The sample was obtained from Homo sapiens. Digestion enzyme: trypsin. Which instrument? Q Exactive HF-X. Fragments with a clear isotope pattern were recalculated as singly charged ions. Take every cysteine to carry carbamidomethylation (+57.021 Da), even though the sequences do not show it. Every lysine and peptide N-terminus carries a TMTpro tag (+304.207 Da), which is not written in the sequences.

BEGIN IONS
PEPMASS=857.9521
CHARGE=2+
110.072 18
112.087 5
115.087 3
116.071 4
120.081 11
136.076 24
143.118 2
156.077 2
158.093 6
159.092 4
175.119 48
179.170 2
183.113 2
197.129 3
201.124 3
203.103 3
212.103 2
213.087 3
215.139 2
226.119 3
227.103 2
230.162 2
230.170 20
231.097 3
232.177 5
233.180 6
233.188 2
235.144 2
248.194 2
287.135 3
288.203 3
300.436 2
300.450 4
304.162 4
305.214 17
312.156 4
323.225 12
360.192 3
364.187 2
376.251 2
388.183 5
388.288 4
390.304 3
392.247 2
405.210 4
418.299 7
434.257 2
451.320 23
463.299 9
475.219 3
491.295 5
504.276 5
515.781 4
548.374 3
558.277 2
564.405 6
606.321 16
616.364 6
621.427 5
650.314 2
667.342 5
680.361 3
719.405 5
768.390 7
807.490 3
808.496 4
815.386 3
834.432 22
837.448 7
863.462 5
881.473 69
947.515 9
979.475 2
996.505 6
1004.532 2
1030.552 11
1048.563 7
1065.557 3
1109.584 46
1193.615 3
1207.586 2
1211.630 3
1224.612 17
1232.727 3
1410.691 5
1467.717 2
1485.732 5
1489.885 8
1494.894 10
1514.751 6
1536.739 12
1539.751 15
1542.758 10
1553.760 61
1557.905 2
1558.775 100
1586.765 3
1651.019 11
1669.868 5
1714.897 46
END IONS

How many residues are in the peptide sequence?
11 residues in total.

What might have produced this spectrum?
WDLDLTYVTER (0.99)

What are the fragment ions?
y1 at 175.119, y2 at 304.162, y3 at 405.210, y4 at 504.276, y5 at 667.342, y6 at 768.390, y7 at 881.473, y8 at 996.505, y9 at 1109.584, y10 at 1224.612, b1 at 491.295, b2 at 606.321, b3 at 719.405, b4 at 834.432, b5 at 947.515, b6 at 1048.563, b7 at 1211.630, y1-NH3 at 158.093, y2-NH3 at 287.135, y3-NH3 at 388.183, y5-NH3 at 650.314, y7-H2O at 863.462, y8-NH3 at 979.475, y10-NH3 at 1207.586, b6-H2O at 1030.552, b7-H2O at 1193.615, a1 at 463.299, prec at 1714.897, int TYV at 364.187, R-NH3 immonium at 112.087, Y immonium at 136.076, W immonium at 159.092, whole tag at 305.214

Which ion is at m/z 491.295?
The signal at m/z 491.295 corresponds to b1, namely the first residue (W), charge 1+.